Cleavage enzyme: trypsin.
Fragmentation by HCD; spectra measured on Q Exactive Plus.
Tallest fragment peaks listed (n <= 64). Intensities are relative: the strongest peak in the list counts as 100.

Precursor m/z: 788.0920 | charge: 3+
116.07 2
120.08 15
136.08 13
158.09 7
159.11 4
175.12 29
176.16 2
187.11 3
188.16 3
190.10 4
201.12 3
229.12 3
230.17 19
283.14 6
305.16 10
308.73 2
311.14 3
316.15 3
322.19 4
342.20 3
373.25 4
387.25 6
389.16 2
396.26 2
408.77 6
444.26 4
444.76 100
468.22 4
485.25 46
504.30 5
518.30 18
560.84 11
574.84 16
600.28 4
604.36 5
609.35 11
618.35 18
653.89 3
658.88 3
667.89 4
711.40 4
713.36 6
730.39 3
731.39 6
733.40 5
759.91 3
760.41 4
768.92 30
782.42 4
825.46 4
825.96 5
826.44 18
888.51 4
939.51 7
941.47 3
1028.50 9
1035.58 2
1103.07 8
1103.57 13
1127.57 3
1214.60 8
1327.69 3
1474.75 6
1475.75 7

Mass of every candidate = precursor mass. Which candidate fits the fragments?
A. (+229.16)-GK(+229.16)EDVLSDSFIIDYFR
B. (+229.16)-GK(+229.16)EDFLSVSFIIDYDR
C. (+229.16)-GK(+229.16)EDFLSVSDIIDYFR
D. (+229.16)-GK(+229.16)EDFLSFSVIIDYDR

C; (+229.16)-GK(+229.16)EDFLSVSDIIDYFR. b and y ions matched to peaks: 13 for A, 16 for B, 24 for C and 12 for D.

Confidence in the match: 99%
Fragment annotation: 120.08 -> Imm-F; 136.08 -> Imm-Y; 158.09 -> y1-NH3; 159.11 -> internal SV-CO; 175.12 -> y1; 187.11 -> internal SV; 201.12 -> internal LS; 229.12 -> internal DI; 230.17 -> cleaved tag; 283.14 -> internal YF-CO; 305.16 -> y2-NH3; 311.14 -> internal YF; 316.15 -> internal SDI; 322.19 -> y2; 342.20 -> internal DII; 387.25 -> b3^2; 389.16 -> internal SVSD; 444.76 -> b4^2; 468.22 -> y3-NH3; 485.25 -> y3; 518.30 -> b5^2; 574.84 -> b6^2; 600.28 -> y4; 609.35 -> b7-H2O^2; 618.35 -> b7^2; 658.88 -> b8-H2O^2; 667.89 -> b8^2; 711.40 -> b9^2; 713.36 -> y5; 759.91 -> b10-H2O^2; 760.41 -> b10-H2O^2 isotope; 768.92 -> b10^2; 782.42 -> p-NH3^3; 825.46 -> b11^2; 825.96 -> b11^2 isotope; 826.44 -> y6; 888.51 -> b4; 939.51 -> b13^2; 941.47 -> y7; 1028.50 -> y8; 1035.58 -> b5; 1127.57 -> y9; 1214.60 -> y10; 1327.69 -> y11; 1474.75 -> y12; 1475.75 -> y12 isotope